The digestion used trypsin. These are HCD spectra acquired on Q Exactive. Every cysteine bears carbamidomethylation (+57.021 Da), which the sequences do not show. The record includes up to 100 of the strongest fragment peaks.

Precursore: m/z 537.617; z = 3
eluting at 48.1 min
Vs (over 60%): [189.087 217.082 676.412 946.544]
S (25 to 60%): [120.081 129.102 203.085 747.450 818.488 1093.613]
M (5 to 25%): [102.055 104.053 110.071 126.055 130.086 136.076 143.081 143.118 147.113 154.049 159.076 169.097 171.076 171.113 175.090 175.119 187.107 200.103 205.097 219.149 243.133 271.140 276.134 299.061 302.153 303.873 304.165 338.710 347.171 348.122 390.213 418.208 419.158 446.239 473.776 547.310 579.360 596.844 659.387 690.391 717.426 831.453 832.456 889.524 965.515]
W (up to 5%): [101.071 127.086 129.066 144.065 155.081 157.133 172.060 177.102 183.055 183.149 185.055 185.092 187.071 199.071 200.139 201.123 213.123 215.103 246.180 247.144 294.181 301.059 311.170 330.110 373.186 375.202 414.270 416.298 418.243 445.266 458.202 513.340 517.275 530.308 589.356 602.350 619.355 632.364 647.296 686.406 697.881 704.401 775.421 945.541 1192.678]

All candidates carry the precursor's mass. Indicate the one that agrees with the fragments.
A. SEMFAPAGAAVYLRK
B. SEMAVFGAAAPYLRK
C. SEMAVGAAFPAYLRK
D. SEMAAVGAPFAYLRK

SEMAVFGAAAPYLRK, choice B.

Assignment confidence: near certain
Annotation:
ion	m/z
GA-CO internal	101.07
immonium E	102.06
immonium M	104.05
immonium F	120.08
GA internal	129.07
y1-H2O	129.10
y1-NH3	130.09
immonium Y	136.08
AA internal	143.08
AV-CO internal	143.12
y1	147.11
AP internal	169.10
AV internal	171.11
MA-CO internal	175.09
FG-CO internal	177.10
a2	189.09
b2-H2O	199.07
GAA internal	200.10
y3-NH3 2+	200.14
MA internal	203.09
FG internal	205.10
b2	217.08
VF-CO internal	219.15
VF internal	247.14
GAAA internal	271.14
FGA internal	276.13
MAV internal	302.15
VFG internal	304.17
AAAP internal	311.17
b3-H2O	330.11
y5 2+	338.71
FGAA internal	347.17
b3	348.12
AVFG internal	375.20
y3	416.30
b4	419.16
y8 2+	445.27
y9 2+	473.78
PYLR internal	530.31
y10 2+	547.31
y4	579.36
y11 2+	596.84
y12 2+	632.36
y5-NH3	659.39
y5	676.41
y13 2+	697.88
y6	747.45
y7	818.49
y8	889.52
y9	946.54
y10	1093.61
y11	1192.68